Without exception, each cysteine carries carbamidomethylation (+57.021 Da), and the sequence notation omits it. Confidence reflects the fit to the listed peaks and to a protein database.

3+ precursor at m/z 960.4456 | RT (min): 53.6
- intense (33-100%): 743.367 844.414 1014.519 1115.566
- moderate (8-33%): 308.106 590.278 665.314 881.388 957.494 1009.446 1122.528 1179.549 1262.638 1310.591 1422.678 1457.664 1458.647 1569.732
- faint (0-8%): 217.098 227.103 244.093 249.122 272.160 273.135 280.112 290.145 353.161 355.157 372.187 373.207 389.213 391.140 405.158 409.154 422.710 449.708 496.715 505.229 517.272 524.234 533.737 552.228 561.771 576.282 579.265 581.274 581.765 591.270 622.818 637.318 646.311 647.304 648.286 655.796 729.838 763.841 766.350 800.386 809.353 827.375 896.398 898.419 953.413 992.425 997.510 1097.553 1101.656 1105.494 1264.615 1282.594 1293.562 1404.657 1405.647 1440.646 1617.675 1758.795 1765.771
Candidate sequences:
  NWNHITDQIGMFCFTGLTPEQVDR (confidence 99%)
Modified residues: only the fixed ones
Precursor error: -0.6 ppm
Species: Nezara viridula
Order not fixed by the main ion series: N1-H4, T6-D7, D23-R24
Peak identities: {"PE internal": 227.10, "DQ internal": 244.09, "FT internal": 249.12, "TGL internal": 272.16, "a2": 273.14, "FC-CO internal": 280.11, "y2": 290.15, "FC internal": 308.11, "PEQ internal": 355.16, "y6²⁺": 372.19, "TGLT internal": 373.21, "y3": 389.21, "CFT-H2O internal": 391.14, "CFT internal": 409.15, "y7²⁺": 422.71, "b8-NH3²⁺": 496.72, "b8²⁺": 505.23, "y4": 517.27, "a4": 524.23, "b4": 552.23, "b9²⁺": 561.77, "b10-H2O²⁺": 581.27, "b10-NH3²⁺": 581.77, "b10²⁺": 590.28, "y11-H2O²⁺": 622.82, "a5": 637.32, "y5": 646.31, "b5-H2O": 647.30, "b5-NH3": 648.29, "b11²⁺": 655.80, "b5": 665.31, "y6": 743.37, "b13²⁺": 809.35, "y7": 844.41, "b7": 881.39, "b16-NH3²⁺": 953.41, "y8": 957.49, "b8-NH3": 992.43, "b8": 1009.45, "y9": 1014.52, "y10-H2O": 1097.55, "b9-NH3": 1105.49, "y10": 1115.57, "b9": 1122.53, "b10": 1179.55, "y11": 1262.64, "a11": 1282.59, "b11-NH3": 1293.56, "b11": 1310.59, "y12-H2O": 1404.66, "y12-NH3": 1405.65, "y12": 1422.68, "b12-NH3": 1440.65, "b12": 1457.66, "y13": 1569.73, "b13": 1617.68}

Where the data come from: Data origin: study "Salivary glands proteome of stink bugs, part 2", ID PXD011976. The biological source of the sample is Nezara viridula. Sample details: material: salivary glands; sex and stage: mature female; extract: soluble protein extract, trypsin digest. The digest was prepared with trypsin. Instrument used: Q Exactive Plus.